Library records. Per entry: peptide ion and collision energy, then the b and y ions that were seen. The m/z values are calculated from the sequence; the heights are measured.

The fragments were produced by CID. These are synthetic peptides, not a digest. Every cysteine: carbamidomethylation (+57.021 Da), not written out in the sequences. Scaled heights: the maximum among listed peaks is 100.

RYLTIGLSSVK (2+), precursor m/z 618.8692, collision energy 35
1090.625 (100) (b10)
991.557 (65) (b9)
817.493 (62) (b7)
704.409 (59) (b6)
904.525 (33) (b8)
590.351 (33) (y6)
647.388 (33) (b5)
420.245 (30) (y4)
409.250 (30) (b7 2+)
1080.630 (23) (y10)
333.213 (16) (y3)
534.303 (15) (b4)
246.181 (14) (y2)
804.483 (10) (y8)
352.708 (10) (b6 2+)
703.435 (9) (y7)
433.256 (9) (b3)
533.329 (7) (y5)
452.766 (7) (b8 2+)
917.567 (7) (y9)
496.282 (2) (b9 2+)
320.172 (1) (b2)
545.816 (1) (b10 2+)
324.197 (1) (b5 2+)
352.221 (1) (y7 2+)
459.287 (1) (y9 2+)
267.168 (1) (y5 2+)

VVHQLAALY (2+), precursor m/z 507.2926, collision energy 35
832.504 (100) (b8)
719.420 (53) (b7)
182.081 (31) (y1)
295.165 (22) (y2)
648.383 (16) (b6)
408.224 (7) (y7 2+)
577.346 (6) (b5)
366.202 (4) (y3)
336.203 (3) (b3)
437.239 (3) (y4)
815.441 (2) (y7)
464.262 (1) (b4)
678.382 (1) (y6)
199.144 (1) (b2)
550.324 (1) (y5)
324.695 (1) (b6 2+)
914.509 (1) (y8)
289.176 (1) (b5 2+)
232.634 (1) (b4 2+)

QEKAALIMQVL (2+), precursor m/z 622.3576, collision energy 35
556.810 (100) (b10 2+)
507.276 (52) (b9 2+)
490.269 (29) (y4)
754.446 (21) (b7)
359.229 (13) (y3)
603.353 (11) (y5)
1013.545 (11) (b9)
885.486 (10) (b8)
641.362 (7) (b6)
528.278 (6) (b5)
231.170 (5) (y2)
716.438 (3) (y6)
457.241 (3) (b4)
443.247 (3) (b8 2+)
787.475 (2) (y7)
386.203 (2) (b3)
1112.613 (2) (b10)
493.807 (2) (y9 2+)
986.607 (1) (y9)
858.512 (1) (y8)
258.108 (1) (b2)
558.328 (1) (y10 2+)
1115.649 (1) (y10)
264.642 (1) (b5 2+)
321.184 (1) (b6 2+)

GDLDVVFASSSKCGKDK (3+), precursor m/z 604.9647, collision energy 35
764.377 (100) (y14 2+)
820.919 (65) (y15 2+)
657.330 (55) (y12 2+)
706.864 (39) (y13 2+)
500.235 (14) (b5)
534.261 (6) (y10 2+)
401.167 (5) (b4)
498.743 (5) (y9 2+)
833.891 (4) (b16 2+)
455.227 (4) (y8 2+)
776.377 (4) (b15 2+)
286.140 (3) (b3)
746.372 (2) (b7)
607.795 (2) (y11 2+)
735.382 (1) (y6)
817.409 (1) (b8)
683.819 (1) (b13 2+)
712.330 (1) (b14 2+)
996.478 (1) (y9)
904.441 (1) (b9)
447.256 (1) (y4)
411.711 (1) (y7 2+)
909.446 (1) (y8)
390.235 (1) (y3)
262.140 (1) (y2)
173.056 (1) (b2)
1067.515 (1) (y10)
607.287 (1) (y5)
368.195 (1) (y6 2+)
304.147 (1) (y5 2+)
991.473 (1) (b10)
224.132 (1) (y4 2+)
1206.600 (1) (b12)
1078.505 (1) (b11)

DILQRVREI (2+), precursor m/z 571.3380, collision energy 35
513.825 (100) (y8 2+)
457.283 (49) (y7 2+)
505.791 (14) (b8 2+)
441.269 (13) (b7 2+)
516.314 (9) (y4)
229.118 (5) (b2)
626.362 (4) (b5)
400.741 (4) (y6 2+)
417.246 (3) (y3)
725.430 (3) (b6)
342.202 (2) (b3)
470.261 (1) (b4)
336.711 (1) (y5 2+)
672.415 (1) (y5)
800.474 (1) (y6)
913.558 (1) (y7)
261.145 (1) (y2)
881.532 (1) (b7)
363.219 (1) (b6 2+)
313.685 (1) (b5 2+)
1010.574 (1) (b8)
258.661 (1) (y4 2+)

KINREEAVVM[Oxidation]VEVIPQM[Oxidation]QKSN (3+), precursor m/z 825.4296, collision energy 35
1171.614 (100) (b20 2+)
813.948 (57) (b14 2+)
848.393 (41) (y7)
757.406 (35) (b13 2+)
707.872 (22) (b12 2+)
643.350 (17) (b11 2+)
817.418 (17) (y14 2+)
961.477 (14) (y8)
770.416 (9) (b6)
1173.593 (9) (y20 2+)
926.503 (8) (b16 2+)
751.340 (8) (y6)
767.884 (8) (y13 2+)
1060.546 (7) (y9)
940.521 (6) (b8)
421.230 (5) (b7 2+)
424.700 (5) (y7 2+)
593.816 (5) (b10 2+)
1128.098 (5) (b19 2+)
841.453 (4) (b7)
1039.589 (4) (b9)
1189.588 (4) (y10)
862.474 (4) (b15 2+)
623.282 (4) (y5)
520.298 (3) (b9 2+)
641.373 (3) (b5)
1626.888 (2) (b14)
481.242 (2) (y8 2+)
512.330 (2) (b4)
356.229 (2) (b3)
718.350 (2) (y12 2+)
530.776 (2) (y9 2+)
348.188 (2) (y3)
476.246 (2) (y4)
917.458 (1) (y16 2+)
595.298 (1) (y10 2+)
852.937 (1) (y15 2+)
1186.625 (1) (b10)
1288.657 (1) (y11)
312.145 (1) (y5 2+)
1285.693 (1) (b11)
1414.736 (1) (b12)
1513.804 (1) (b13)
376.174 (1) (y6 2+)
1435.692 (1) (y12)
242.186 (1) (b2)
1534.760 (1) (y13)
321.190 (1) (b5 2+)
1723.941 (1) (b15)